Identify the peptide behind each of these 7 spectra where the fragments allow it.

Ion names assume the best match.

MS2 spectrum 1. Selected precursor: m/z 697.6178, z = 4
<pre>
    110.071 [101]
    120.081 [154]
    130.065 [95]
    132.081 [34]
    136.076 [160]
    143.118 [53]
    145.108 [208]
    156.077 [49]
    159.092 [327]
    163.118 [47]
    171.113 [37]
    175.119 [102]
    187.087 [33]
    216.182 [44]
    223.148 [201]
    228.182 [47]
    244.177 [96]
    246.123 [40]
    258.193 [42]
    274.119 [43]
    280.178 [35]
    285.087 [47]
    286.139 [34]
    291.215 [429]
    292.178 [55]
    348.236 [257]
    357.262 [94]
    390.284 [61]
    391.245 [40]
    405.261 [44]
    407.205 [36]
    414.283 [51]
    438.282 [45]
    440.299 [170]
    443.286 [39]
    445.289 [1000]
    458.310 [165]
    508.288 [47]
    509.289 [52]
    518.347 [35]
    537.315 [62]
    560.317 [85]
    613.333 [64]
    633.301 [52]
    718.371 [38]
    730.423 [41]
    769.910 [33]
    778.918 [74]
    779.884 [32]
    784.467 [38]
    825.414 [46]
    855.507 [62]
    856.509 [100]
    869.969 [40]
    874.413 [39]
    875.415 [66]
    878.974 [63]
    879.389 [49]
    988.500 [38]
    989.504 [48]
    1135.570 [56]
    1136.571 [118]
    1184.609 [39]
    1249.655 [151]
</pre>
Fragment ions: {"y1 +K[iTRAQ4plex]": 291.215, "y2 +G": 348.236, "y3 +P": 445.289, "y3^2+": 223.148, "y4 +D": 560.317, "y6 +GL": 730.423, "b1 +[iTRAQ4plex]-V": 244.177, "b2 +L": 357.262, "b3 +T": 458.310, "b6 +PTQ": 784.467, "b13^2+": 778.918, "b15^2+ +IS": 878.974, "b3-H2O": 440.299, "b13-H2O^2+": 769.910, "b15-H2O^2+": 869.969, "a1": 216.182, "int(GL-CO)": 143.118, "int(GL)": 171.113, "int(SW-CO)": 246.123, "int(SW)": 274.119, "int(DGL)": 286.139, "imm(W)": 159.092, "cleaved tag": 145.108}
Sequence: [iTRAQ4plex]-VLTPTQVMN[Deamidated]RPSSISWDGLDPGK[iTRAQ4plex] (95%)
Matched intensity: 59%
Order not shown by the fragments: P4-Q6, V7-S13, I14-S15, W16-D17, G18-L19

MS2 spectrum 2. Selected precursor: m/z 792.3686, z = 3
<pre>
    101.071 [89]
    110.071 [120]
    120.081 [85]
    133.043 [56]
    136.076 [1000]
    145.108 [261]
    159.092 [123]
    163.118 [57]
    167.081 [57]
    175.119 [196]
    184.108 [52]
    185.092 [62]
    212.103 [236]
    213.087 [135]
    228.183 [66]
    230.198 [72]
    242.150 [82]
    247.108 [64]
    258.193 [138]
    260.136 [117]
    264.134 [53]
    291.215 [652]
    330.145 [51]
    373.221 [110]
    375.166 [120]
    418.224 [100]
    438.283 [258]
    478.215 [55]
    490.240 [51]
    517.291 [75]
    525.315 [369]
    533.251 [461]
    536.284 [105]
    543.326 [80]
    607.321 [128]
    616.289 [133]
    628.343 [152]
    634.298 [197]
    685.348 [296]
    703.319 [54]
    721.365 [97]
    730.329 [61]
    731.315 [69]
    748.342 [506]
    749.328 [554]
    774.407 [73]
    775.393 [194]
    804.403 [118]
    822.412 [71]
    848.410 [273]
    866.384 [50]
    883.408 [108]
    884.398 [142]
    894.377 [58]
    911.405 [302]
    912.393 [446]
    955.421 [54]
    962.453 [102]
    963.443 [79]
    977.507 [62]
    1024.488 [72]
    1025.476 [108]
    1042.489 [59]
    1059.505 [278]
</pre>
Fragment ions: {"y1 +K[iTRAQ4plex]": 291.215, "y2 +F": 438.283, "y3 +S": 525.315, "y4 +C[Carbamidomethyl]": 685.348, "y5 +Y": 848.410, "y6 +N": 962.453, "y7 +P": 1059.505, "b1 +[iTRAQ4plex]-I": 258.193, "b2 +C[Carbamidomethyl]": 418.224, "b3 +D": 533.251, "b4 +T": 634.298, "b5 +N[Deamidated]": 749.328, "b6 +Y": 912.393, "b7 +I": 1025.476, "b4-H2O": 616.289, "b5-H2O": 731.315, "b6-H2O": 894.377, "a1": 230.198, "a6": 884.398, "int(PN-CO)": 184.108, "int(PN)": 212.103, "int(IQ)": 242.150, "int(YPN)": 375.166, "imm(Q)": 101.071, "imm(F)": 120.081, "imm(C(cam))": 133.043, "imm(Y)": 136.076, "cleaved tag": 145.108}
Sequence: [iTRAQ4plex]-IC[Carbamidomethyl]DTN[Deamidated]YIQYPNYC[Carbamidomethyl]SFK[iTRAQ4plex] (80%); alternatively [iTRAQ4plex]-IC[Carbamidomethyl]DTNYIQ[Deamidated]YPNYC[Carbamidomethyl]SFK[iTRAQ4plex] (5%); alternatively [iTRAQ4plex]-IC[Carbamidomethyl]DTNYIQYPNYC[Carbamidomethyl]SFK[iTRAQ4plex] isolated at M+1 (5%)

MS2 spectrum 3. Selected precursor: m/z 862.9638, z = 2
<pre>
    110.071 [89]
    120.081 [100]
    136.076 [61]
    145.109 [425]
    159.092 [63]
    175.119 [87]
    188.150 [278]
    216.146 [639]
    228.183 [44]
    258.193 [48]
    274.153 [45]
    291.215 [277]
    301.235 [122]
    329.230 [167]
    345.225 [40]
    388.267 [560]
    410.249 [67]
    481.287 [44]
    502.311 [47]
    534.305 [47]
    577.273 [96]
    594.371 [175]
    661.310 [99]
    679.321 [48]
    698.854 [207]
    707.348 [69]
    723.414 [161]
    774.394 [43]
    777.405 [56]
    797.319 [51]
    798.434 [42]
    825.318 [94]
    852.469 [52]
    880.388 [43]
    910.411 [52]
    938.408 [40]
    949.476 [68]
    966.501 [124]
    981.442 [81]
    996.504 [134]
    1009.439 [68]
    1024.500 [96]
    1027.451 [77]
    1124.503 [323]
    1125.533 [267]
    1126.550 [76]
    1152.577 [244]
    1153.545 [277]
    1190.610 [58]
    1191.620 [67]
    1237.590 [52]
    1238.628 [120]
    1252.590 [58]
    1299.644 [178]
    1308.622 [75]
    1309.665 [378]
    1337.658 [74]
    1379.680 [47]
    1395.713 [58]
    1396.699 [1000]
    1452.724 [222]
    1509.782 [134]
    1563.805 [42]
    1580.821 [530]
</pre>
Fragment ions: {"y1 +K[iTRAQ4plex]": 291.215, "y2 +P": 388.267, "y5 +E[Cation:Na]IA": 723.414, "y7 +NE": 966.501, "y8 +W": 1152.577, "y9 +F": 1299.644, "y10 +P": 1396.699, "y10^2+": 698.854, "y11 +L": 1509.782, "b1 +[iTRAQ4plex]-A": 216.146, "b2 +L": 329.230, "b8": 1153.545, "b10 +IA": 1337.658, "y7-NH3": 949.476, "y10-NH3": 1379.680, "a1": 188.150, "a2": 301.235, "a10": 1309.665, "int(PFWNEE[Cation:Na])": 825.318, "imm(F)": 120.081, "imm(W)": 159.092, "cleaved tag": 145.109}
Sequence: [iTRAQ4plex]-ALPFWNEEIAPK[iTRAQ4plex] with a sodium ion in place of a proton (+21.982 Da); the site is not settled (90%)

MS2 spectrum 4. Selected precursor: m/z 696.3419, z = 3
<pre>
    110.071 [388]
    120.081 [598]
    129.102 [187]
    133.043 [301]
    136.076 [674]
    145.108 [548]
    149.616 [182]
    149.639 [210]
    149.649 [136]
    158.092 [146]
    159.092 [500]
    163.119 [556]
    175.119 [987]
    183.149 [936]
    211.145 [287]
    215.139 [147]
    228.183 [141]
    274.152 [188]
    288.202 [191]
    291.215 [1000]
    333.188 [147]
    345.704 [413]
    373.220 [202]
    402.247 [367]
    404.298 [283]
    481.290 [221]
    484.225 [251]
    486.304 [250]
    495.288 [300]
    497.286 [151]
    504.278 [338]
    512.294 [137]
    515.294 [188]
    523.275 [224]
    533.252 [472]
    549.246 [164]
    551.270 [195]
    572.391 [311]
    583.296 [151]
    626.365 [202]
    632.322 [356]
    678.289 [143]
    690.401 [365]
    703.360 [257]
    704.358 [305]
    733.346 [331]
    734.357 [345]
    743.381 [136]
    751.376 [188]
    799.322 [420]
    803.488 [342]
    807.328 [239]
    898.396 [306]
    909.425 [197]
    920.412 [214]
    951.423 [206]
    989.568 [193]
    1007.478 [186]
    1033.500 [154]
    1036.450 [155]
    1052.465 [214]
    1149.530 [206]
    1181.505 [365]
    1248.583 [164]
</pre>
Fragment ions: {"y1 +R": 175.119, "y2 +I": 288.202, "y4 +SE": 504.278, "y6 +NN[Deamidated]": 733.346, "b3 +[iTRAQ4plex]-MQE": 533.252, "b4 +V": 632.322, "b6 +YN": 909.425, "y1-NH3": 158.092, "imm(F)": 120.081, "imm(Y)": 136.076, "cleaved tag": 145.108}
Sequence: [iTRAQ4plex]-MQEVYNFNAINN[Deamidated]SEIR (30%); alternatively [iTRAQ4plex]-MQEVYNFNAINNSEIR isolated at M+1 (25%); alternatively [iTRAQ4plex]-MQEVYNFNAIN[Deamidated]NSEIR (10%); alternatively something else (35%)

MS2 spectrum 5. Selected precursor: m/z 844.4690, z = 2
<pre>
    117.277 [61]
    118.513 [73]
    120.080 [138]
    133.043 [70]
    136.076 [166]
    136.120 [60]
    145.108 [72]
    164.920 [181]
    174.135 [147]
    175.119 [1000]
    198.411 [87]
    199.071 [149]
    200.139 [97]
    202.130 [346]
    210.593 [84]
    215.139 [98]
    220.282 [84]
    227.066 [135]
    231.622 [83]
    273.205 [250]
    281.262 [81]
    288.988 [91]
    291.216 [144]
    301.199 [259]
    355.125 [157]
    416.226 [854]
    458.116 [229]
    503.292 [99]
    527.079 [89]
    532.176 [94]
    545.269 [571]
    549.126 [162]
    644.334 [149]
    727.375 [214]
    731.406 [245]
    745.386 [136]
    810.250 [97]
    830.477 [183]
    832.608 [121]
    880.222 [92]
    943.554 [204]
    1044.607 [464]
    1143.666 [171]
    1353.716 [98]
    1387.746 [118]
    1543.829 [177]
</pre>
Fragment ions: {"y1 +R": 175.119, "y6": 731.406, "y7 +V": 830.477, "y8 +I": 943.554, "y9 +T": 1044.607, "y10 +V": 1143.666, "y12 +DE": 1387.746, "b1 +[iTRAQ4plex]-G": 202.130, "b2 +V": 301.199, "b3 +D": 416.226, "b4 +E": 545.269, "b5 +V": 644.334, "b6 +T": 745.386, "b6-H2O": 727.375, "a1": 174.135, "a2": 273.205, "int(TI)": 215.139, "cleaved tag": 145.108}
Sequence: [iTRAQ4plex]-GVDEVTIVNILTN[Deamidated]R (50%); alternatively [iTRAQ4plex]-GVDEVTIVN[Deamidated]ILTNR (45%)
Same sequence; the site is what is uncertain.

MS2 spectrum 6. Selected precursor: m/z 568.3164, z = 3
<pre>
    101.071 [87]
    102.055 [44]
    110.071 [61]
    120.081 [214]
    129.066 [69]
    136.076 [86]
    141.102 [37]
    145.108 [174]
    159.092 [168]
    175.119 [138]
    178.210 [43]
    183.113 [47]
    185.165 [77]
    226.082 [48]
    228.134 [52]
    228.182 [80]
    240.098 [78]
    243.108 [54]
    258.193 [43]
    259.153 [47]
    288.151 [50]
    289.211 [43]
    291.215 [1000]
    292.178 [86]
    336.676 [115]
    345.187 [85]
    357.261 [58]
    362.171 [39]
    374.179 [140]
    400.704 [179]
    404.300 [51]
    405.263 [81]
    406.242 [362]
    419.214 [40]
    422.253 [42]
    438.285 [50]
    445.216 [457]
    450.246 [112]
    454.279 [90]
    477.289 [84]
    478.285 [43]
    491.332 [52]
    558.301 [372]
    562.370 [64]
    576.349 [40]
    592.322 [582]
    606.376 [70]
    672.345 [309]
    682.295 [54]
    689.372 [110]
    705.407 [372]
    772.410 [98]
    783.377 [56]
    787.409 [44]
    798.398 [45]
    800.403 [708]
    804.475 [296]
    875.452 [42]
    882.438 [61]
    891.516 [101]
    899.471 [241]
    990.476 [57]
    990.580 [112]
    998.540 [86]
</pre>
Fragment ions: {"y1 +K[iTRAQ4plex]": 291.215, "y2 +D": 406.242, "y3 +W": 592.322, "y4 +L": 705.407, "y5 +V": 804.475, "b1 +[iTRAQ4plex]-N": 259.153, "b2 +N[Deamidated]": 374.179, "b3 +A": 445.216, "b4 +L": 558.301, "b5 +N": 672.345, "b6 +Q": 800.403, "b7 +V": 899.471, "b8 +V": 998.540, "y3-NH3^2+": 288.151, "b6-NH3": 783.377, "b7-NH3": 882.438, "a6": 772.410, "int(LN)": 228.134, "int(NQ)": 243.108, "imm(Q)": 101.071, "imm(W)": 159.092, "cleaved tag": 145.108}
Sequence: [iTRAQ4plex]-NN[Deamidated]ALNQVVLWDK[iTRAQ4plex] (90%); alternatively [iTRAQ4plex]-N[Deamidated]NALNQVVLWDK[iTRAQ4plex] (5%)
Same sequence; the site is what is uncertain.
Matched intensity: 65%
Order not shown by the fragments: none

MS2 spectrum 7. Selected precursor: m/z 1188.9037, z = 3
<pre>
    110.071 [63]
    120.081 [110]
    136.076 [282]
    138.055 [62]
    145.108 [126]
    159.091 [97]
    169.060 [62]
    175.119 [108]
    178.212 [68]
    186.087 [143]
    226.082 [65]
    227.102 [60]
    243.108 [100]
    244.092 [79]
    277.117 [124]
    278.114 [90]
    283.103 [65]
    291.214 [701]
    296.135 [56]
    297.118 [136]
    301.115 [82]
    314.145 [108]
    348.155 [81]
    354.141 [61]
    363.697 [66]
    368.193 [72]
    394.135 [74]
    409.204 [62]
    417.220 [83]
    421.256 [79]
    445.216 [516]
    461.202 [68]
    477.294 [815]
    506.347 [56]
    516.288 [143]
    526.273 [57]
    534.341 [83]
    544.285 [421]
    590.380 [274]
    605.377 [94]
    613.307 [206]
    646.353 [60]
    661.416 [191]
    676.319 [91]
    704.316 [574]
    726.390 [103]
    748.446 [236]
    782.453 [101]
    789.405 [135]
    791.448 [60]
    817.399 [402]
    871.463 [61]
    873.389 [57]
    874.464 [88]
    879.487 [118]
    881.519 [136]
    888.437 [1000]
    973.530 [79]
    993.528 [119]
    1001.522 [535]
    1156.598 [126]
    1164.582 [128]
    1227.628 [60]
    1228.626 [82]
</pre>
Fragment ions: {"y1 +K[iTRAQ4plex]": 291.214, "y2 +W": 477.294, "y3 +L": 590.380, "y4 +A": 661.416, "y5 +S": 748.446, "y6 +M": 879.487, "y7 +N": 993.528, "y8 +Y": 1156.598, "y9 +A": 1227.628, "b3 +[iTRAQ4plex]-N[Deamidated]GQ": 445.216, "b4 +V": 544.285, "b5 +C[Carbamidomethyl]": 704.316, "b6 +L": 817.399, "b7 +A": 888.437, "b8 +L": 1001.522, "b9 +Y": 1164.582, "b4-H2O": 526.273, "a3": 417.220, "a4": 516.288, "a5": 676.319, "a6": 789.405, "a8": 973.530, "int(GQ)": 186.087, "int(NQ)": 243.108, "int(DGA)": 244.092, "int(FE)": 277.117, "int(YN)": 278.114, "int(GDGA)": 301.115, "int(ANQ)": 314.145, "int(FEA)": 348.155, "imm(F)": 120.081, "imm(Y)": 136.076, "imm(W)": 159.091, "cleaved tag": 145.108, "y9 M+1": 1228.626}
Sequence: [iTRAQ4plex]-N[Deamidated]GQVC[Carbamidomethyl]LALYGDGAANQGQVFEAYNMSALWK[iTRAQ4plex] (95%)
Matched intensity: 78%
Order not shown by the fragments: N1-Q3, G10-E21

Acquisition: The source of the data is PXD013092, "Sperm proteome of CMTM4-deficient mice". Species of origin: Mus musculus. The sample: material: sperm; itraq mix: Cmtm4 knockout and wild type. Enzyme used for proteolysis: trypsin. The instrument used was Q Exactive.